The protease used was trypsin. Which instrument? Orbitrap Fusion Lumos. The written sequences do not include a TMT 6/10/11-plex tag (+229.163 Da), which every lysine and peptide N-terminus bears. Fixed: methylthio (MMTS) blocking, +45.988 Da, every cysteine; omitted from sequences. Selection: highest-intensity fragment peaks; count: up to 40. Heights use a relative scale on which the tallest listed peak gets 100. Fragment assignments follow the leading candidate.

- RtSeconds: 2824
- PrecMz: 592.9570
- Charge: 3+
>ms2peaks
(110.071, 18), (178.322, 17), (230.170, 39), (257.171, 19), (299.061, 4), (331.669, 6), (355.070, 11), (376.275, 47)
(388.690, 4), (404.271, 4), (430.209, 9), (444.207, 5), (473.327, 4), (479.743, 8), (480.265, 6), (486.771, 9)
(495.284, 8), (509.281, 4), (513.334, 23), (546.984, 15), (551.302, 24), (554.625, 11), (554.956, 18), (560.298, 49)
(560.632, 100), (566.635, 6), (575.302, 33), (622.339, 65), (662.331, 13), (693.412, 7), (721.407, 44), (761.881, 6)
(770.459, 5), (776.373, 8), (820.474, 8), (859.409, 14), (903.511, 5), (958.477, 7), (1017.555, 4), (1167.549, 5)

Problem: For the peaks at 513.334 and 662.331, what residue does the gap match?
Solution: Gap: 148.997 | Match: cysteine (C) with methylthio (MMTS) blocking | Residue mass: 148.997

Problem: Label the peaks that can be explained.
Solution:
* 622.339 = b4
* 560.298 = precursor-98^3+
* 376.275 = y1
* 721.407 = b5
* 230.170 = whole tag
* 551.302 = b3
* 513.334 = y2
* 257.171 = y2^2+
* 110.071 = imm(H)
* 859.409 = y5-98
* 662.331 = y3
* 430.209 = y5-98^2+
* 820.474 = b6
* 776.373 = y4
* 479.743 = y6-98^2+
* 693.412 = a5
* 958.477 = y6-98
* 331.669 = y3^2+
* 480.265 = b2
* 903.511 = b7-98
* 388.690 = y4^2+
* 1017.555 = b8-98

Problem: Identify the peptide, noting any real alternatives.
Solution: SYAAVVT[+79.9663]NCHK (confidence 0.99)

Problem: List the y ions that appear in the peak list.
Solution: y1, y2, y3 and y4.

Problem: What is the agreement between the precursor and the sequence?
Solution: -0.8 ppm, based on a calculated m/z of 592.9575.

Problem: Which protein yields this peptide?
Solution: Titin (Ttn, A2ASS6), residues 24868 to 24878; it is shared, with other genes numbering 1.

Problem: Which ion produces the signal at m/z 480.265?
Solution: Identity of m/z 480.265: b2 - the first 2 residues (SY), charge 1+.